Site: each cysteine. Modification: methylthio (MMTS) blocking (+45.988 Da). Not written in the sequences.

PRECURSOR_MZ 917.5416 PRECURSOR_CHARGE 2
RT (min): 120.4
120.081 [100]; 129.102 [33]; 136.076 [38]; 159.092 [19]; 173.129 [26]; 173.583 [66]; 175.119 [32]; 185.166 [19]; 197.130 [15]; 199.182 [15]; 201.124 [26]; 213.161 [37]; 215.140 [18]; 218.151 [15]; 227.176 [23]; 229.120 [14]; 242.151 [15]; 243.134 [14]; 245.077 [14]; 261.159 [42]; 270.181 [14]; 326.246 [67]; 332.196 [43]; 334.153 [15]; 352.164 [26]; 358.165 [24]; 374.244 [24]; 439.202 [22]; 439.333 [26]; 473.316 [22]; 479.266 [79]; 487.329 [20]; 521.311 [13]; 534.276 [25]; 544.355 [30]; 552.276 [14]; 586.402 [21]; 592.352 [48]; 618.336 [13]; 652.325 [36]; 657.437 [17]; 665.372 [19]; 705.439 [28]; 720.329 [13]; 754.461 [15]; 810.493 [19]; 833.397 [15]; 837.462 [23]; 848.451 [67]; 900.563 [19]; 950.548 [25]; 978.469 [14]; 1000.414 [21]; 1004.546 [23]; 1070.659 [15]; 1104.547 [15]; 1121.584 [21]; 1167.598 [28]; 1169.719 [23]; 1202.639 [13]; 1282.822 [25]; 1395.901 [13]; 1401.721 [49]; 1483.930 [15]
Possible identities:
* DVHSLLVDLELLLGVAK, 0.99
Mods: none; Calculated mass: 1833.0612 Da; Precursor mass error: +4.1 ppm; Cleavages seen: 10 of 16; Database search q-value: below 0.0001; Protein: Alpha-mannosidase 2C1 (Man2c1, Q91W89); Residues: 183-199; Protein's organism: Mus musculus; Observed mass: 1833.069 Da; Residues whose order the peaks leave open: D1-V2, D8-E10, G14-V15, A16-K17
Peaks accounted for: 129.102 [y1-H2O], 201.124 [y2-NH3], 218.151 [y2], 334.153 [b3-H2O], 352.164 [b3], 374.244 [y4], 439.202 [b4], 487.329 [y5], 534.276 [b5-H2O], 552.276 [b5], 665.372 [b6], 810.493 [y15²⁺], 1070.659 [y10], 1121.584 [b10], 1169.719 [y11], 1282.822 [y12], 1395.901 [y13]

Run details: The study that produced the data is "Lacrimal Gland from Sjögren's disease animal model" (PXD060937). Species: Mus musculus. Lacrimal glands lysed in 8 M urea buffer, sonicated; 200 µg protein digested with trypsin/Lys-C on S-Trap; nanoLC (C18, 120 min gradient) on Orbitrap Fusion, DDA top-20 HCD, label-free quantitation. The sample: material: lacrimal gland; strain: NOR/LtJ (NOD-derived); health: Sjögren's disease model (dry eye); time: 38 weeks of age; extract: urea lysate, S-Trap tryptic digest. The peptides result from digestion with trypsin. The spectra come from Orbitrap Fusion ETD, and fragmentation was by HCD.